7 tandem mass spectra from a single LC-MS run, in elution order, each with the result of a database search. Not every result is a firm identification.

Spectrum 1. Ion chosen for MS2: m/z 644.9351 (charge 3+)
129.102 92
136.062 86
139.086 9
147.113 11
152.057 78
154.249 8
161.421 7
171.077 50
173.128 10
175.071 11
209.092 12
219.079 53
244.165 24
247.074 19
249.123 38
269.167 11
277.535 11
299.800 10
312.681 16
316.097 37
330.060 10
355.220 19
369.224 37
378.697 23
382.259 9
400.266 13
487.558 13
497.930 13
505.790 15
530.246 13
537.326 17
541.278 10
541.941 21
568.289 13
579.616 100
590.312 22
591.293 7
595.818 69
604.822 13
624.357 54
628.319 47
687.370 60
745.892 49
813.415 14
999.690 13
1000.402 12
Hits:
1) DMS[Phospho]LKDS[Phospho]GSDLSHRPK (tentative, 60%)
2) DMS[Phospho]LKDSGS[Phospho]DLSHRPK (speculative, 30%)
3) DMSLKDS[Phospho]GS[Phospho]DLSHRPK (speculative, 5%)
These differ only in where the modification sits.
Marked peaks (best match): y1-H2O at 129.102 | y1 at 147.113 | a2 at 219.079 | y2 at 244.165 | b2 at 247.074 | y4²⁺ at 269.167 | y5²⁺ at 312.681 | b3-H3PO4 at 316.097 | y6²⁺ at 369.224 | y3-H2O at 382.259 | y3 at 400.266 | y4 at 537.326 | y5 at 624.357

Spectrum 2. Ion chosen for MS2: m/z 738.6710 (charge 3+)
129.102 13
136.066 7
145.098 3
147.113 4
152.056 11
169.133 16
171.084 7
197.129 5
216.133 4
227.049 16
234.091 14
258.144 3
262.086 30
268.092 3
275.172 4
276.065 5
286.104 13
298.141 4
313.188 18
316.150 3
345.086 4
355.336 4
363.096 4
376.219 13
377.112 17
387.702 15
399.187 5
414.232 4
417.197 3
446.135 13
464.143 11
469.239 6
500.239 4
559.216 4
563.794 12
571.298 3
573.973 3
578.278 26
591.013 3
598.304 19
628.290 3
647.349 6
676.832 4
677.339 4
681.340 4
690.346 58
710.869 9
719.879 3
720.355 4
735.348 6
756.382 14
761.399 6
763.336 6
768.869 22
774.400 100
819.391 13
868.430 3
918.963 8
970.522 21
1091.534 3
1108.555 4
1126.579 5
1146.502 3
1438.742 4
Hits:
1) TC[Carbamidomethyl]DSITPSKSS[Phospho]PVPVSDTQK (fair, 80%)
2) TC[Carbamidomethyl]DSITPSKS[Phospho]SPVPVSDTQK (speculative, 15%)
These differ only in where the modification sits.
Marked peaks (best match): y1-H2O at 129.102 | y1 at 147.113 | PV-CO internal at 169.133 | PV internal at 197.129 | SK internal at 216.133 | a2 at 234.091 | y2-NH3 at 258.144 | b2 at 262.086 | y2 at 275.172 | C[Carbamidomethyl]D internal at 276.065 | DSI-H2O internal at 298.141 | PSK internal at 313.188 | DSI internal at 316.150 | C[Carbamidomethyl]DS-H2O internal at 345.086 | C[Carbamidomethyl]DS internal at 363.096 | y3 at 376.219 | b3 at 377.112 | y7²⁺ at 387.702 | PVSD internal at 399.187 | TPSK internal at 414.232 | DSIT internal at 417.197 | b4-H2O at 446.135 | b4 at 464.143 | PVSDT internal at 500.239 | b5-H2O at 559.216 | y11-H3PO4²⁺ at 563.794 | y5 at 578.278 | PVSDTQ internal at 628.290 | y12²⁺ at 676.832 | y6 at 677.339 | y14-H3PO4²⁺ at 719.879 | y7-H2O at 756.382 | y14²⁺ at 768.869 | y7 at 774.400 | y15²⁺ at 819.391 | y9 at 970.522 | y11-H3PO4 at 1126.579 | b11-H3PO4 at 1146.502 | y14-H3PO4 at 1438.742

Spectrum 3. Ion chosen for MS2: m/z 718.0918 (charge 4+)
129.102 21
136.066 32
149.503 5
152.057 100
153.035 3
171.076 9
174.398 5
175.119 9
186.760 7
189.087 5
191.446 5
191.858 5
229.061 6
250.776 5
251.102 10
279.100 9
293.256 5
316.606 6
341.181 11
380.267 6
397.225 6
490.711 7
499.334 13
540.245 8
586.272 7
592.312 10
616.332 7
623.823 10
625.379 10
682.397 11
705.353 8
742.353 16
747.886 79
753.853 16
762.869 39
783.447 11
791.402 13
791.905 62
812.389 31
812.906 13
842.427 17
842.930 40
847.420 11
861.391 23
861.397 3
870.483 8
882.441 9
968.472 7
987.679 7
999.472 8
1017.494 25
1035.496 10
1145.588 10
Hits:
1) KVTGTEGSSSTLVDYTSTSSTGGS[Phospho]PVRK (good, 90%)
PTMs: phosphorylation on S24
Precursor error: -0.3 ppm
Marked peaks: y1-H2O at 129.102 | y4 at 499.334 | b6 at 616.332 | y13-H3PO4²⁺ at 623.823 | y6-H3PO4 at 625.379 | y7-H3PO4 at 682.397 | y6-H2O at 705.353 | y15-H3PO4²⁺ at 762.869 | y8-H3PO4 at 783.447 | y16-H3PO4²⁺ at 812.389 | b9 at 847.420 | y16²⁺ at 861.391 | y9-H3PO4 at 870.483 | y9 at 968.472 | b11-H2O at 1017.494 | b11 at 1035.496 | y12-H3PO4 at 1145.588

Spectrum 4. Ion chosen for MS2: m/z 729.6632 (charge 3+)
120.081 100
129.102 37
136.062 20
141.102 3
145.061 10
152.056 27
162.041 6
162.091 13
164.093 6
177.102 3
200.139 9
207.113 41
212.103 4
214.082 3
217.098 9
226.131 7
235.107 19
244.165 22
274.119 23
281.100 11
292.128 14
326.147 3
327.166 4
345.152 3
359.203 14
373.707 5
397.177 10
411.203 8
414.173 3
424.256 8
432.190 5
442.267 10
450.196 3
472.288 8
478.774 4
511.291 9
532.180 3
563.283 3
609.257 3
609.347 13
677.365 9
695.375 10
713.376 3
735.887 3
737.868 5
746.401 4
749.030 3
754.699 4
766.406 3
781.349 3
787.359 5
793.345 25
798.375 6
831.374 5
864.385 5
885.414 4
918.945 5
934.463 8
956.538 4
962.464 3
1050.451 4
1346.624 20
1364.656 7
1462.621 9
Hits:
1) FSGFSAKPNNSGEAPSS[Phospho]PTPK (good, 90%)
2) FSGFSAKPNNSGEAPSSPT[Phospho]PK (speculative, 5%)
These differ only in where the modification sits.
PTMs: phosphorylation on S17
Precursor error: -0.2 ppm
Marked peaks (best match): immonium F at 120.081 | y1-H2O at 129.102 | SG internal at 145.061 | AK internal at 200.139 | a2 at 207.113 | PN internal at 212.103 | b2-H2O at 217.098 | b2 at 235.107 | y2 at 244.165 | b3-H2O at 274.119 | b3 at 292.128 | PNN internal at 326.147 | y7²⁺ at 397.177 | y4-H2O at 424.256 | y4 at 442.267 | y5-H3PO4 at 511.291 | y5 at 609.257 | y7-H3PO4 at 695.375 | y8-H3PO4 at 766.406 | b16-NH3²⁺ at 781.349 | y7 at 793.345 | y16²⁺ at 831.374 | y8 at 864.385 | y10 at 1050.451 | y14 at 1462.621

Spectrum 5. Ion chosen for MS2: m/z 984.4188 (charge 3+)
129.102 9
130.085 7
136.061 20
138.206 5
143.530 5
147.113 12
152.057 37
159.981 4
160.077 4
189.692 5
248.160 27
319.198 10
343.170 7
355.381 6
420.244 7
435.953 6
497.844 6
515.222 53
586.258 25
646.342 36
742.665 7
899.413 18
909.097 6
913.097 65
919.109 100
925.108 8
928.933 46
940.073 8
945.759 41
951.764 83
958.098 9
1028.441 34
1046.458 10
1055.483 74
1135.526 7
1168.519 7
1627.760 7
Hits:
1) RGEGDAPFS[Phospho]EPGTTSTQRPSS[Phospho]PETATK (speculative, 35%)
2) RGEGDAPFSEPGTTS[Phospho]TQRPSS[Phospho]PETATK (speculative, 10%)
3) RGEGDAPFSEPGT[Phospho]TSTQRPSS[Phospho]PETATK (speculative, 5%)
4) RGEGDAPFSEPGTT[Phospho]STQRPSS[Phospho]PETATK (speculative, 5%)
5) other (tentative, 45%)
These differ only in where the modification sits.
Marked peaks (best match): y1-H2O at 129.102 | y1-NH3 at 130.085 | y1 at 147.113 | y2 at 248.160 | y3 at 319.198 | b3 at 343.170 | y4 at 420.244 | b5 at 515.222 | b6 at 586.258 | y6 at 646.342 | b9-H3PO4 at 899.413 | b18-H3PO4²⁺ at 928.933 | parent-H3PO4³⁺ at 951.764 | b10-H3PO4 at 1028.441 | y10-H2O at 1135.526

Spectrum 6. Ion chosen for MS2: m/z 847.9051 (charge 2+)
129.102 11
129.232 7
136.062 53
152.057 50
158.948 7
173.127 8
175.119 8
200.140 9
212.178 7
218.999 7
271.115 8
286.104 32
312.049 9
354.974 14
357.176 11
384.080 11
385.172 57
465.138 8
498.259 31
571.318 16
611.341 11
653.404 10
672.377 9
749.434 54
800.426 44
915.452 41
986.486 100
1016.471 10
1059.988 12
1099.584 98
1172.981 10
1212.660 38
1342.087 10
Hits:
1) T[Phospho]DSVIIADQTPTPTR (tentative, 60%)
2) TDS[Phospho]VIIADQTPTPTR (tentative, 40%)
These differ only in where the modification sits.
Marked peaks (best match): y1 at 175.119 | b3-H3PO4 at 286.104 | b3 at 384.080 | b4-H3PO4 at 385.172 | b4-H2O at 465.138 | b5-H3PO4 at 498.259 | y5 at 571.318 | b6-H3PO4 at 611.341 | y6 at 672.377 | y7 at 800.426 | y8 at 915.452 | y9 at 986.486 | y10 at 1099.584 | y11 at 1212.660

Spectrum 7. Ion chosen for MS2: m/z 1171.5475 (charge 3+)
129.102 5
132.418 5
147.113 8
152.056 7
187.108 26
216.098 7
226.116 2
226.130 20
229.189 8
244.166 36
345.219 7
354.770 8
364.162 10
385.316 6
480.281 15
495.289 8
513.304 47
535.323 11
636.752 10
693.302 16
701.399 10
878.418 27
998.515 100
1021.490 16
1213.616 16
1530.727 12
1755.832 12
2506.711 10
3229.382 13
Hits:
1) SQEELS[Phospho]PSPPLLNPSTPQSTESQPTTGEPATPK (tentative, 45%)
2) SQEELSPS[Phospho]PPLLNPSTPQSTESQPTTGEPATPK (speculative, 30%)
3) SQEELSPSPPLLNPST[Phospho]PQSTESQPTTGEPATPK (speculative, 5%)
4) other (speculative, 20%)
These differ only in where the modification sits.
Marked peaks (best match): y1-H2O at 129.102 | y1 at 147.113 | b2 at 216.098 | y2 at 244.166 | y3 at 345.219 | y5-H2O at 495.289 | y5 at 513.304 | PPLLN internal at 535.323 | y17²⁺ at 878.418 | y10 at 998.515 | y12 at 1213.616 | y15 at 1530.727 | y17 at 1755.832

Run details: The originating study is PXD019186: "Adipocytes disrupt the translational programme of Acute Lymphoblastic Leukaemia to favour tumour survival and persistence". The material is from Homo sapiens. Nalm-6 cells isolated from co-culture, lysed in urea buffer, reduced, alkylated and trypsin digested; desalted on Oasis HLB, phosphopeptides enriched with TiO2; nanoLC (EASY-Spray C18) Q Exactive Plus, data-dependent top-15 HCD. Experimental condition: strain: Nalm-6; material: leukaemia cells isolated from co-culture; health: acute lymphoblastic leukaemia; medium: RPMI 1640 with 10% FBS; extract: phosphopeptides (TiO2 enrichment). The digesting enzyme was trypsin.